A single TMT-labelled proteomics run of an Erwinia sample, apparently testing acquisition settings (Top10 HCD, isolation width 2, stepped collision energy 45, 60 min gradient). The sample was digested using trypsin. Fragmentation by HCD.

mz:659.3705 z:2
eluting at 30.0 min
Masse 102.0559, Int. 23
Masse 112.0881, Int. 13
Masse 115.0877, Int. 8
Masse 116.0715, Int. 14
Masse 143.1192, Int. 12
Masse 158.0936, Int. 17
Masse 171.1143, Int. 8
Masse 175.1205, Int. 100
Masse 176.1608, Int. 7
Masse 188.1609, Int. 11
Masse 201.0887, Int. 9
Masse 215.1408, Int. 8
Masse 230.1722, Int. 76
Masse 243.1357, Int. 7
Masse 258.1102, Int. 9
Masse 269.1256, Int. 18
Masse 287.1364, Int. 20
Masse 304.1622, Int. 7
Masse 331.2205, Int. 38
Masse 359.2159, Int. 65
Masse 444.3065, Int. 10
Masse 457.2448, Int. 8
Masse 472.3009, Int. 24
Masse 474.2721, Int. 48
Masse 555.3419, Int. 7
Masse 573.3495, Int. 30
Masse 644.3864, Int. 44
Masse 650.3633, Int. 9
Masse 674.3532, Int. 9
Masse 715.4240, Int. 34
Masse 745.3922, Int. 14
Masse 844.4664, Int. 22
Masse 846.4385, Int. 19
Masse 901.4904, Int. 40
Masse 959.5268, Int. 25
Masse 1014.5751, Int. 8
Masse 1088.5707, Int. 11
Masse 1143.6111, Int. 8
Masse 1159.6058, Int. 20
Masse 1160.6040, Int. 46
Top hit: [TMT6plex]-ELTAAEGLER
Estimated confidence: very high
Elemental formula: C53[13C]4H97N14[15N]O20
Theoretical neutral mass: 1316.7139 Da
Mass error: +9.5 ppm
Intensity explained: 85%
Cleavages seen: 9 of 9
Order not fixed by the main ion series: none
Peak annotations:
175.1205  y1
304.1622  y2
474.2721  y4
674.3532  y6
745.3922  y7
846.4385  y8
959.5268  y9
359.2159  b1
472.3009  b2
573.3495  b3
644.3864  b4
715.4240  b5
844.4664  b6
901.4904  b7
1014.5751  b8
1143.6111  b9
158.0936  y1-NH3
287.1364  y2-NH3
457.2448  y4-NH3
555.3419  b3-H2O
331.2205  a1
444.3065  a2
650.3633  precursor-H2O^2
143.1192  int(GL-CO)
171.1143  int(GL)
201.0887  int(AE)
215.1408  int(LT)
243.1357  int(LE)
258.1102  int(AEG)
102.0559  imm(E)
112.0881  imm(R-NH3)
230.1722  tag ion